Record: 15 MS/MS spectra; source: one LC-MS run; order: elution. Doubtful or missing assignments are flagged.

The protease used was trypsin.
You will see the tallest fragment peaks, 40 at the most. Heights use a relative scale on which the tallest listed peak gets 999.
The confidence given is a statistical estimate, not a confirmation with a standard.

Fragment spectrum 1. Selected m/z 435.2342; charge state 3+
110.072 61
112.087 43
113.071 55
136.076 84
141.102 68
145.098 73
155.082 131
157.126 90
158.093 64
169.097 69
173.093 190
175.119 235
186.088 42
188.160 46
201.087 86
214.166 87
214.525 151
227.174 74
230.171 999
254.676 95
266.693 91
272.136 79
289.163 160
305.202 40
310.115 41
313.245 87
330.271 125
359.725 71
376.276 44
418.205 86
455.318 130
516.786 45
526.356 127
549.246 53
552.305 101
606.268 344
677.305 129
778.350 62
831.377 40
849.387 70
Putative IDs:
* K(+229.16)PATAGMENR: high
Explained peaks:
- tag ion, 230.17
- y_5, 606.27
- y_1, 175.12
- y_2, 289.16
- b_2, 455.32
- y_6, 677.31
- b_3, 526.36
- a_1, 330.27
- b_3-H2O²⁺, 254.68
- y_3, 418.21
- y_2-NH3, 272.14
- y_8, 849.39
- y_1-NH3, 158.09
- y_7, 778.35
- y_4, 549.25
- immonium R-NH3, 112.09
- b_4-H2O²⁺, 305.20
- y_8-H2O, 831.38

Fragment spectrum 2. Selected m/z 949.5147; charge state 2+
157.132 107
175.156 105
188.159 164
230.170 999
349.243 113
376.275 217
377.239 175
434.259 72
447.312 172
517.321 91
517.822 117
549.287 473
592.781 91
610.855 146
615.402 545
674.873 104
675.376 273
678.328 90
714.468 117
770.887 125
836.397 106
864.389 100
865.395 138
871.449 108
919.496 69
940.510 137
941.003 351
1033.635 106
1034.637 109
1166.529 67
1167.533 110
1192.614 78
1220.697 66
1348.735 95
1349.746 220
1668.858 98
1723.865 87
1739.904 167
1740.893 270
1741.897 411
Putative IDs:
* (+229.16)-FGDEGEYRVPAAK(+229.16) picked at isotope +1: very high
Explained peaks:
- tag ion, 230.17
- y_4, 615.40
- b_3, 549.29
- y_10²⁺ isotope, 675.38
- y_10 isotope, 1349.75
- y_1, 376.28
- b_1, 377.24
- y_2, 447.31
- b_6 isotope, 865.40
- y_7²⁺ isotope, 517.82
- y_5, 714.47
- a_1, 349.24
- b_8-NH3 isotope, 1167.53
- y_7 isotope, 1034.64
- y_7, 1033.64
- a_6, 836.40
- y_10²⁺, 674.87
- b_6, 864.39
- y_10, 1348.74
- y_7²⁺, 517.32
- b_4, 678.33
- b_2, 434.26
- b_8-NH3, 1166.53

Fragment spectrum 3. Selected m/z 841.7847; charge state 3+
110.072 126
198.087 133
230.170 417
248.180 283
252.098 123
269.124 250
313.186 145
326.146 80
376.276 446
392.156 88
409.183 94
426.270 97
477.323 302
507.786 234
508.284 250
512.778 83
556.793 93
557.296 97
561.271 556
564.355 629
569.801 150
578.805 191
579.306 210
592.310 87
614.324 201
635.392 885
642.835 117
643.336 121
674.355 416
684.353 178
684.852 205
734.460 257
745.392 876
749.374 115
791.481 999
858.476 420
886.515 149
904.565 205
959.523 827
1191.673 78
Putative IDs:
* (+229.16)-ESDLALMTNAGTE(+57.02)IGVASTK(+229.16): low
* (+229.16)-ESDLALM(+57.02)TNAGTEIGVASTK(+229.16): very low
Positional isomers that this scan does not fully resolve.
Explained peaks for the first candidate:
- y_6, 791.48
- y_4, 635.39
- b_5, 745.39
- y_3, 564.36
- b_3, 561.27
- y_1, 376.28
- b_6, 858.48
- tag ion, 230.17
- b_4, 674.36
- y_2, 477.32
- y_5, 734.46
- y_7, 904.57
- y_9, 1191.67

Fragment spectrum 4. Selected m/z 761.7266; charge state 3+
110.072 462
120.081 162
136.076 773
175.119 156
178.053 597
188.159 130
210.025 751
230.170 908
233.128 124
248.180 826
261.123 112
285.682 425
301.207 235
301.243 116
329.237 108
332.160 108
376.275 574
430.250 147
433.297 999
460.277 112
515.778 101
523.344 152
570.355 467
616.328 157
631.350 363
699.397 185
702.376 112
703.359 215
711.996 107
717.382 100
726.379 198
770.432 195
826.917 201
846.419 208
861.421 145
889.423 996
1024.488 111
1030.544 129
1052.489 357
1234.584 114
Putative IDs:
* (+229.16)-AEWSGEYISPYAEHGK(+229.16) picked at isotope +1: high
Explained peaks:
- y_2, 433.30
- b_6, 889.42
- tag ion, 230.17
- immonium Y, 136.08
- y_1, 376.28
- y_3, 570.36
- immonium H, 110.07
- y_3²⁺, 285.68
- b_7, 1052.49
- b_1, 301.21
- b_4, 703.36
- y_5, 770.43
- y_4, 699.40
- b_3, 616.33
- b_2, 430.25
- y_7, 1030.54
- int(PY-CO), 233.13
- b_9-H2O, 1234.58
- int(PY), 261.12
- a_7, 1024.49
- int(PYA), 332.16
- y_7²⁺, 515.78

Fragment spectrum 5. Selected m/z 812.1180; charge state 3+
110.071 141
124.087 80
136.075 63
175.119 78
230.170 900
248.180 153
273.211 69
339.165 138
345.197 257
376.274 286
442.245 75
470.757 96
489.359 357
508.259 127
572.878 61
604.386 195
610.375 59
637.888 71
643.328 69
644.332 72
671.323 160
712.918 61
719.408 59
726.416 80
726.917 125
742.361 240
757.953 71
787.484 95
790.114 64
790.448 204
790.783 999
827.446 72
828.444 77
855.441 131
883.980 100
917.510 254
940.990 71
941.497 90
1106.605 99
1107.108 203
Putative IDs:
* (+229.16)-DYYAIM(+15.99)GVK(+229.16)PTDDLK(+229.16) picked at isotope +2: very high
Explained peaks:
- p-CH4SO³⁺ 2nd isotope, 790.78
- tag ion, 230.17
- y_2, 489.36
- y_1, 376.27
- b_1, 345.20
- y_6, 917.51
- b_4, 742.36
- p-CH4SO³⁺ isotope, 790.45
- y_3, 604.39
- b_3, 671.32
- b_5, 855.44
- b_2, 508.26
- a_5 isotope, 828.44
- a_5, 827.45
- a_3 isotope, 644.33
- y_7²⁺, 637.89
- a_3, 643.33
- p-CH4SO³⁺, 790.11
- immonium Y, 136.08
- y_4, 719.41

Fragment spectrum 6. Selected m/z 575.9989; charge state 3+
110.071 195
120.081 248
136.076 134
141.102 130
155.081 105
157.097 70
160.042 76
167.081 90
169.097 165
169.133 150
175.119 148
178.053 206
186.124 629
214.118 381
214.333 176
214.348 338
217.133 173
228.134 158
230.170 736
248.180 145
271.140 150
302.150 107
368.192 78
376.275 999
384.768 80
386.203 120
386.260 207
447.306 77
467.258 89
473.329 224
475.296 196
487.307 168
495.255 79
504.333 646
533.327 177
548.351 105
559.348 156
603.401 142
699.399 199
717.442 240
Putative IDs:
* NVGVAAPFGPVNVQK(+229.16): high
Explained peaks:
- y_1, 376.28
- tag ion, 230.17
- y_2, 504.33
- a_2, 186.12
- b_2, 214.12
- immonium F, 120.08
- y_4, 717.44
- y_2-NH3, 487.31
- int(AP), 169.10
- int(VQ), 228.13
- b_3, 271.14
- y_3, 603.40
- int(AP-CO), 141.10
- int(PFG), 302.15
- int(GP), 155.08
- b_6-NH3, 495.26
- int(GPVN), 368.19
- int(VG), 157.10

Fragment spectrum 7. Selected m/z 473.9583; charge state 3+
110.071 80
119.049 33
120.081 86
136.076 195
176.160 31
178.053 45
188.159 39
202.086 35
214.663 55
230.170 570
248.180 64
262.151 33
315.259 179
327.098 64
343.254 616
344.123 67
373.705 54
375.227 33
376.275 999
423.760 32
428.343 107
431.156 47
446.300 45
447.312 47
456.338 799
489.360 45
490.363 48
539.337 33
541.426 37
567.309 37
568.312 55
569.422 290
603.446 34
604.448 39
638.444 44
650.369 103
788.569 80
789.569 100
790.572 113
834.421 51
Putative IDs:
* (+229.16)-LILSN(-17.03)QYK(+229.16): low
* (+229.16)-LILSNQ(-17.03)YK(+229.16): very low
Positional isomers that this scan does not fully resolve.
Explained peaks for the first candidate:
- y_1, 376.28
- b_2, 456.34
- b_1, 343.25
- tag ion, 230.17
- b_3, 569.42
- immonium Y, 136.08
- a_1, 315.26
- a_2, 428.34
- y_3-NH3, 650.37
- y_5-NH3, 834.42
- b_4-H2O, 638.44
- a_3, 541.43
- y_2, 539.34

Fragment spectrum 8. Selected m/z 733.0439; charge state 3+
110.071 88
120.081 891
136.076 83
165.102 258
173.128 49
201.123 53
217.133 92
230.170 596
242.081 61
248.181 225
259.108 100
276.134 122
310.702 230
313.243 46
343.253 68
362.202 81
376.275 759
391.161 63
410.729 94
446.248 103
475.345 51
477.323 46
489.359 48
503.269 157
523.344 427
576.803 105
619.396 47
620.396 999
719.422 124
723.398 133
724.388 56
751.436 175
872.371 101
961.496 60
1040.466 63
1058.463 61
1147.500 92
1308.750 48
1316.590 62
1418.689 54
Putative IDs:
* FQDEEVQRDVSIMPFK(+229.16): high
Explained peaks:
- y_3, 620.40
- immonium F, 120.08
- y_1, 376.28
- tag ion, 230.17
- y_2, 523.34
- y_3²⁺, 310.70
- y_4, 751.44
- b_2, 276.13
- b_2-NH3, 259.11
- b_9, 1147.50
- b_3, 391.16
- y_14²⁺, 961.50
- int(SI), 201.12
- int(SI-CO), 173.13

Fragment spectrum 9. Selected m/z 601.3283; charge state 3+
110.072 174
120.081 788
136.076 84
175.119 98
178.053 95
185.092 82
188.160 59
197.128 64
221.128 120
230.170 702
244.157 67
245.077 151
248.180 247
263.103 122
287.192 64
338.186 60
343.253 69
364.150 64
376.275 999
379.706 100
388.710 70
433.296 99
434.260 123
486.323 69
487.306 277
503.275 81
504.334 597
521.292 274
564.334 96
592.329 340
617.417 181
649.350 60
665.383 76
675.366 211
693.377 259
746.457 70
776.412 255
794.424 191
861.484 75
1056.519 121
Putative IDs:
* (+229.16)-GFSATTFDELQK(+229.16): very high
Explained peaks:
- y_1, 376.28
- immonium F, 120.08
- tag ion, 230.17
- y_2, 504.33
- b_4, 592.33
- y_2-NH3, 487.31
- b_3, 521.29
- b_5, 693.38
- b_6-H2O, 776.41
- b_5-H2O, 675.37
- b_6, 794.42
- y_3, 617.42
- int(DE), 245.08
- b_2, 434.26
- int(FD), 263.10
- b_8, 1056.52
- a_4, 564.33
- a_5, 665.38
- y_5, 861.48
- y_4, 746.46
- y_2-H2O, 486.32
- y_2-NH3²⁺, 244.16
- int(TFD), 364.15
- b_1, 287.19

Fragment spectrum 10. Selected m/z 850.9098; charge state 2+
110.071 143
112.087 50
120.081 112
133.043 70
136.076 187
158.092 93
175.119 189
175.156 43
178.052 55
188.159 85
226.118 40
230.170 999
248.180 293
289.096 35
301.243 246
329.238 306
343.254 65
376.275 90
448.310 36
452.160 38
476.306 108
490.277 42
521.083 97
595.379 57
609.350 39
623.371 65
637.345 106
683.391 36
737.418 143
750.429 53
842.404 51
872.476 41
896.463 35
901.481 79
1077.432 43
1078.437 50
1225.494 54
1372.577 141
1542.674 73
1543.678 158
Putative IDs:
* (+229.16)-VFFNYC(+57.02)QYSSR picked at isotope +1: high
Explained peaks:
- tag ion, 230.17
- b_1, 329.24
- a_1, 301.24
- y_1, 175.12
- immonium Y, 136.08
- b_4, 737.42
- immonium F, 120.08
- b_2, 476.31
- y_1-NH3, 158.09
- immonium C(cam), 133.04
- b_3, 623.37
- a_3, 595.38
- y_8 isotope, 1078.44
- immonium R-NH3, 112.09
- y_8, 1077.43
- int(YC(+57.02)Q), 452.16
- a_2, 448.31

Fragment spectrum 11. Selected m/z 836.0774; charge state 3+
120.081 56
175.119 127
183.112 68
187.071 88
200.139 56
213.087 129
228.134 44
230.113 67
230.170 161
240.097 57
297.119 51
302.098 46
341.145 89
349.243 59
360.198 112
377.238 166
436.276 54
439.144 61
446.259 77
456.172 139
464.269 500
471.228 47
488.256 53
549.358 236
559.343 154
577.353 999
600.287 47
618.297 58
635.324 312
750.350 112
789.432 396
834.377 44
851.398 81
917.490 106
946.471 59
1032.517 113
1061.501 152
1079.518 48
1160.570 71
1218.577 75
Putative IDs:
* (+229.16)-FSLPDQDGEQVN(-17.03)LTDFQGQR: low
Explained peaks:
- b_3, 577.35
- b_2, 464.27
- b_5, 789.43
- y_5, 635.32
- a_3, 549.36
- b_1, 377.24
- tag ion, 230.17
- b_3-H2O, 559.34
- y_9, 1061.50
- int(PDQD), 456.17
- int(PD), 213.09
- y_1, 175.12
- b_7, 1032.52
- y_3, 360.20
- y_6, 750.35
- b_6, 917.49
- int(PDQ), 341.15
- int(GE), 187.07
- y_7, 851.40
- b_2-H2O, 446.26
- b_9, 1218.58
- y_10, 1160.57
- y_8-H2O, 946.47
- a_1, 349.24
- y_5-NH3, 618.30
- int(QV-CO), 200.14
- immonium F, 120.08
- a_2, 436.28
- y_4, 488.26
- y_4-NH3, 471.23
- int(DGE), 302.10
- y_7-NH3, 834.38
- int(QV), 228.13

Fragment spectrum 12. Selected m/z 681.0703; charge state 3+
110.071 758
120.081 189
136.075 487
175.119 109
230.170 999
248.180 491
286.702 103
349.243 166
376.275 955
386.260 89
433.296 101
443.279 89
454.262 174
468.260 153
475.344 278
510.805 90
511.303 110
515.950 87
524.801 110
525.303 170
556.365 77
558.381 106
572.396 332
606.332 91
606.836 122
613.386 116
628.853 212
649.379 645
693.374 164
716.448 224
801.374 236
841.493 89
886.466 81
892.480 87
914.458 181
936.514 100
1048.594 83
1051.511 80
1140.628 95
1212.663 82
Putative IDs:
* (+229.16)-RLESGYLYLGSPVK(+229.16) picked at isotope +1: very high
Explained peaks:
- tag ion, 230.17
- y_1, 376.28
- immonium Y, 136.08
- y_3, 572.40
- y_2, 475.34
- y_5, 716.45
- b_7²⁺ isotope, 525.30
- b_6²⁺, 468.26
- b_8²⁺ isotope, 606.84
- b_7²⁺, 524.80
- y_3²⁺, 286.70
- b_8²⁺, 606.33
- b_7, 1048.59

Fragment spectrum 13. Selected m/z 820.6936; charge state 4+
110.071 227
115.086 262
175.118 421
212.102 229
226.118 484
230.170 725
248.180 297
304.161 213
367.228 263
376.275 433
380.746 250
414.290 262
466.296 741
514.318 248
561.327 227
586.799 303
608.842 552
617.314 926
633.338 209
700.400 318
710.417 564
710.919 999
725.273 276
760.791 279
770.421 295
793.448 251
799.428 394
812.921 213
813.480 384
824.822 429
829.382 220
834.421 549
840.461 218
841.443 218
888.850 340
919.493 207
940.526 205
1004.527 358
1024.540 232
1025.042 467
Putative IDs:
* (+229.16)-AIM(+15.99)ASDLGLNPNSAGSDIRVPLPPLTEER picked at isotope +1: high
Explained peaks:
- y_12²⁺ isotope, 710.92
- tag ion, 230.17
- y_12²⁺, 710.42
- b_6, 834.42
- y_19²⁺ isotope, 1025.04
- y_1, 175.12
- b_8, 1004.53
- b_6-CH4SO, 770.42
- b_2, 414.29
- y_19²⁺, 1024.54
- b_3, 561.33
- y_7, 841.44
- y_2, 304.16
- b_8-CH4SO, 940.53

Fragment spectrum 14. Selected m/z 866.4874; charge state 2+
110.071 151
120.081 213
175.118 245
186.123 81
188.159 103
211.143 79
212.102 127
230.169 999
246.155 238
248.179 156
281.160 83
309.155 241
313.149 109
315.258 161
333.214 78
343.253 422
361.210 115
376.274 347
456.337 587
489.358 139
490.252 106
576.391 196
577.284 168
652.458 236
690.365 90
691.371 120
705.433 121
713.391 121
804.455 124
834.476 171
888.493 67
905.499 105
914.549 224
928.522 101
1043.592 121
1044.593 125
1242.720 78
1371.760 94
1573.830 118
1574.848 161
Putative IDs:
* (+229.16)-MESLLTLPLAGEAR picked at isotope +2: high
Explained peaks:
- tag ion, 230.17
- y_1, 175.12
- y_2, 246.16
- b_3, 577.28
- y_7, 713.39
- b_4 isotope, 691.37
- b_1, 361.21
- b_2, 490.25
- b_4, 690.37
- a_1, 333.21

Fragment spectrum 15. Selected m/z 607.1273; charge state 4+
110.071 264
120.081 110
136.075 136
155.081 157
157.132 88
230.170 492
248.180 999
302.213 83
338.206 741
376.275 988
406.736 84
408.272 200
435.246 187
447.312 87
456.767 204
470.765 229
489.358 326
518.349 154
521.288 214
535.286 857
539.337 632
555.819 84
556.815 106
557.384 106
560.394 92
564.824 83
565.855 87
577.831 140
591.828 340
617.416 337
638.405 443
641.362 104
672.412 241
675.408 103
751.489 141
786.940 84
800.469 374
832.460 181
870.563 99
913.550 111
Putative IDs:
* (+229.16)-LTLDQINTLVTLPGVGALK(+229.16) picked at isotope +1: very high
Explained peaks:
- y_1, 376.28
- tag ion, 230.17
- b_5, 800.47
- y_4, 617.42
- y_2, 489.36
- b_4, 672.41
- b_6, 913.55
- b_3, 557.38
- y_7, 870.56
- y_3, 560.39